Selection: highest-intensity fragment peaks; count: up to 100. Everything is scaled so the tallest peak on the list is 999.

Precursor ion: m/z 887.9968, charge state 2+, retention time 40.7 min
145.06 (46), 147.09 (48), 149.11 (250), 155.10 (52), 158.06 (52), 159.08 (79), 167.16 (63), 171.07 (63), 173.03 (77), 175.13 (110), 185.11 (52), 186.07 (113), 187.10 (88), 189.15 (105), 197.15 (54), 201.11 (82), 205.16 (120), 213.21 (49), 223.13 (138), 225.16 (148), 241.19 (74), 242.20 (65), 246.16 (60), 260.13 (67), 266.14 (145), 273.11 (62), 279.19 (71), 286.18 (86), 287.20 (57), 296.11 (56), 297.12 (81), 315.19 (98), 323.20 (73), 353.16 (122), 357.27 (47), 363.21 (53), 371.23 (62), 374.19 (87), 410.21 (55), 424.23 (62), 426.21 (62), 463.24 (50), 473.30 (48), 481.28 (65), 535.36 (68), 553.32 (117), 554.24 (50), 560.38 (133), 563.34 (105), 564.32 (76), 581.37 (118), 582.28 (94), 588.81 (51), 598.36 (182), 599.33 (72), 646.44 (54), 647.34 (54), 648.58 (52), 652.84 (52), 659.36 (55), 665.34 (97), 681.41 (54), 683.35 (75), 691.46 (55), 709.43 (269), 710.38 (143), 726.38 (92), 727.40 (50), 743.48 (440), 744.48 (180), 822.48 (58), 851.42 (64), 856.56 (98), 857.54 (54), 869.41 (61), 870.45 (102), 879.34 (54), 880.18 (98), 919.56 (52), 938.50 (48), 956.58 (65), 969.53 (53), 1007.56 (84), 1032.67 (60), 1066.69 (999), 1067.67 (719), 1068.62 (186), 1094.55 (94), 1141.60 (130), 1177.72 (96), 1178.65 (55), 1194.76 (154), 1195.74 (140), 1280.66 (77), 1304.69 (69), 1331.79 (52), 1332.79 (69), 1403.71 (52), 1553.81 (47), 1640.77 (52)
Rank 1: TALASHQPILPPSVSTR
Est. probability: 0.99
Other candidates: -
Formula: C78H131N23O24 | Theoretical neutral mass: 1773.9737 Da | Share of listed intensity explained: 46% | Bonds covered: 11 of 16 | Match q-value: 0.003 | Protein: Uncharacterized protein (Tb03.25B21.124, Q57XJ6) | Location: 10-26 | Taxon: Trypanosoma brucei | Precursor neutral mass: 1773.979 Da | Residues whose order the peaks leave open: T1-A2, P8-I9, P12-V14, S15-T16
Annotated peaks: 145.06 a2+, 155.10 b2-H2O+, 158.06 y1-NH3+, 173.03 b2+, 175.13 y1+, 286.18 b3+, 357.27 b4+, 363.21 y3+, 426.21 b5-H2O+, 553.32 a6+, 563.34 b6-H2O+, 581.37 b6+, 646.44 y6+, 681.41 a7+, 691.46 b7-H2O+, 709.43 b7+, 710.38 b7+ iso1, 726.38 y7-NH3+, 727.40 y7-NH3+ iso1, 743.48 y7+, 744.48 y7+ iso1, 856.56 y8+, 857.54 y8+ iso1, 919.56 b9+, 1032.67 b10+, 1066.69 y10+, 1067.67 y10+ iso1, 1177.72 y11-NH3+, 1178.65 y11-NH3+ iso1, 1194.76 y11+, 1195.74 y11+ iso1, 1331.79 y12+

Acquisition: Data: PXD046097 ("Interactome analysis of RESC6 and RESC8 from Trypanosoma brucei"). The sample material stems from Trypanosoma brucei. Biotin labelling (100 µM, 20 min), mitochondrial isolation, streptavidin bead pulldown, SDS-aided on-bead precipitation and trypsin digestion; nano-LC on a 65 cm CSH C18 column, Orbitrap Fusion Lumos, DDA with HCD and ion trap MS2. The protein sample was treated with trypsin for digestion. Mass spectrometer Orbitrap Fusion Lumos, fragmentation HCD. Fragment masses are of low resolution, good to about 0.5 m/z.